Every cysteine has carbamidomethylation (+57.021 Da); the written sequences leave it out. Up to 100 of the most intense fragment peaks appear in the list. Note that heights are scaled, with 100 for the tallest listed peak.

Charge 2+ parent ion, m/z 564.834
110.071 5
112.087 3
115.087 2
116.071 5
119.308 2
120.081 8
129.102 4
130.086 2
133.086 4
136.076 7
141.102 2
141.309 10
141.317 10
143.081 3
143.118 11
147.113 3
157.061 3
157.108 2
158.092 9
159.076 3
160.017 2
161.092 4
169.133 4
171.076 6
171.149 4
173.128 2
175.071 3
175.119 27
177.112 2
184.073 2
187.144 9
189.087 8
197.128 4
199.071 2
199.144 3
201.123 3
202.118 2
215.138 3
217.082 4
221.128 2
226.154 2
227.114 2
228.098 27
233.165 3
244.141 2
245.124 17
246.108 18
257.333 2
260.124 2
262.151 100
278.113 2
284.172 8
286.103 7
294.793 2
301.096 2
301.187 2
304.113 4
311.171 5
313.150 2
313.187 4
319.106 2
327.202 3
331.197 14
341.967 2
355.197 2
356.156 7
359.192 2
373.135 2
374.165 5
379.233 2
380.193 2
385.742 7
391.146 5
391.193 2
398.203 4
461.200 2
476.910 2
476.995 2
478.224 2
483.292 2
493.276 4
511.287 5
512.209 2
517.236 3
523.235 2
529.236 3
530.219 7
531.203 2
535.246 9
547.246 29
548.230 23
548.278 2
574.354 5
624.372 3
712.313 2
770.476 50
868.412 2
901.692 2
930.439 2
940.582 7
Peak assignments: 770.476 (y7), 228.098 (b3-H2O), 246.108 (b3), 331.197 (a4), 189.087 (b2), 940.582 (y9), 385.742 (y7 2+), 171.076 (b2-H2O), 574.354 (y5), 311.171 (int PVN), 511.287 (int PVNSL), 129.102 (y1-H2O), 398.203 (int PVNS), 161.092 (a2), 624.372 (int PVNSLL), 147.113 (y1), 359.192 (b4), 130.086 (y1-NH3)
Putative peptide: STGIPVNSLLK
Probability correct: 99%
Elemental formula: C50H89N13O16
Calculated mass: 1127.6550 Da
Intensity explained: 27%
Backbone bonds with an ion: 5 of 10
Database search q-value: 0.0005
Protein match: p-loop containing nucleoside triphosphate hydrolase protein (A0A0F7SNF7)
Residues: 477-487
Organism: Phaffia rhodozyma
Stretches of unproven order: S1-T2, P5-V6, N7-L10

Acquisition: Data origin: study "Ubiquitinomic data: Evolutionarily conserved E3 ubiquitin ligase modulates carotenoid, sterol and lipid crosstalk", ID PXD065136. The sample derives from Phaffia rhodozyma. Experimental condition: strain: CBS 6938; material: cells; time: 12 h culture; extract: K-ε-GG ubiquitin remnant peptide enrichment. The protease here was trypsin. Fragmentation by HCD; spectra measured on Q Exactive HF-X.